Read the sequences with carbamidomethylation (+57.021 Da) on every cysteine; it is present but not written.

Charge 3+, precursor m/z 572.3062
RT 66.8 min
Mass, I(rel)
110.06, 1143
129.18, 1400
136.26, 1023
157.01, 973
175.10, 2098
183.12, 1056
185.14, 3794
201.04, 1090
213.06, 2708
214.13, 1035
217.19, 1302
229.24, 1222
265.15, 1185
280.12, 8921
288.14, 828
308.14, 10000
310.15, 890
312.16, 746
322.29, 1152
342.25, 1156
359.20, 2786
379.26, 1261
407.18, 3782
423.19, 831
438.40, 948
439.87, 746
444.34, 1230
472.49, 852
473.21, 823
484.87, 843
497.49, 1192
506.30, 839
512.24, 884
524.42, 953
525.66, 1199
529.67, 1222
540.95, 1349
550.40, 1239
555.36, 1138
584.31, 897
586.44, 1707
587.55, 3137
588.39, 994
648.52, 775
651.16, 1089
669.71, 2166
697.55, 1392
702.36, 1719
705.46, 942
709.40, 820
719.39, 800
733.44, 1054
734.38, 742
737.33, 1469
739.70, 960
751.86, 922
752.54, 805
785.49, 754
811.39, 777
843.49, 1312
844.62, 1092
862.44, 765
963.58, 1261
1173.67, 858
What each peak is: 185.14: a2, 587.55: y10^2+, 359.20: y3, 213.06: b2, 175.10: y1, 702.36: y12^2+, 586.44: y5, 963.58: y8, 342.25: y3-NH3, 733.44: y6, 157.01: y1-H2O or b3^2+, 751.86: y13^2+, 1173.67: y10, 752.54: b7, 862.44: y7, 312.16: b3
Assignment: VLVETPLTEM[Oxidation]NLPSR
Confidence: 0.99
Mods: oxidation on M10 | Formula: C74H127N19O25S | Theoretical neutral mass: 1713.8971 Da | Precursor mass error: -0.2 ppm | Bonds covered: 9 of 14 | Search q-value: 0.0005 | Order not shown by the fragments: V1-L2, E4-T5, P6-L7, N11-L12, P13-S14

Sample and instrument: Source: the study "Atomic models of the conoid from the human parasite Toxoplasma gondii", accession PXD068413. Material from Toxoplasma gondii was analysed. The peptides result from digestion with trypsin. The measurements were made on Orbitrap Eclipse. Fragment m/z values are accurate only to about 0.5.